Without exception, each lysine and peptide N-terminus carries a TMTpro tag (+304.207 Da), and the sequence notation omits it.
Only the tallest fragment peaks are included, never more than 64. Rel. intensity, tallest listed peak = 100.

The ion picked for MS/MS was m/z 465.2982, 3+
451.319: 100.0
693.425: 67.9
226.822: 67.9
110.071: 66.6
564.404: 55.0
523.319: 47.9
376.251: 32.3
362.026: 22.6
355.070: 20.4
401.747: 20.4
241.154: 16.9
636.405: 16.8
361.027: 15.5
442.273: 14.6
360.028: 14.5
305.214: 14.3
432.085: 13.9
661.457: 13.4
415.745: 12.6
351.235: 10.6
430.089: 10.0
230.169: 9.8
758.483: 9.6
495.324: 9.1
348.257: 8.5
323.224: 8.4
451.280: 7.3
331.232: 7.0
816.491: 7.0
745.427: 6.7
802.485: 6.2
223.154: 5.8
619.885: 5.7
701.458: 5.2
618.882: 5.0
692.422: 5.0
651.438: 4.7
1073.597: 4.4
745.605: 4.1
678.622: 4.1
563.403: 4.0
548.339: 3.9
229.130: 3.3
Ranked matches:
- AFIGHIK (confidence 99%)
PTMs: only the fixed ones; Chemical formula: C54[13C]14H110N12[15N]4O14; Monoisotopic mass: 1392.8739 Da; Precursor mass error: -0.8 ppm; Explained intensity: 58%; From protein: HTH lysR-type domain-containing protein (Bd3688, Q6MH68); Protein positions: 288-294; Neutral mass: 1392.873 Da; Residues whose order the peaks leave open: none
Ions assigned: 451.319 is y1, 693.425 is b4, 110.071 is H immonium, 564.404 is y2, 523.319 is b2, 376.251 is b1, 636.405 is b3, 305.214 is whole tag, 415.745 is b5++, 351.235 is y3++, 758.483 is y4, 495.324 is a2, 348.257 is a1, 701.458 is y3

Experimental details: Material from Bdellovibrio bacteriovorus HD100 was analysed. The sample: strain: HD100 and K-12 MG1655; material: cell pellet; genotype: wild type; medium: Ca/HEPES buffer. Protease: trypsin. The spectra were recorded on Orbitrap Fusion Lumos.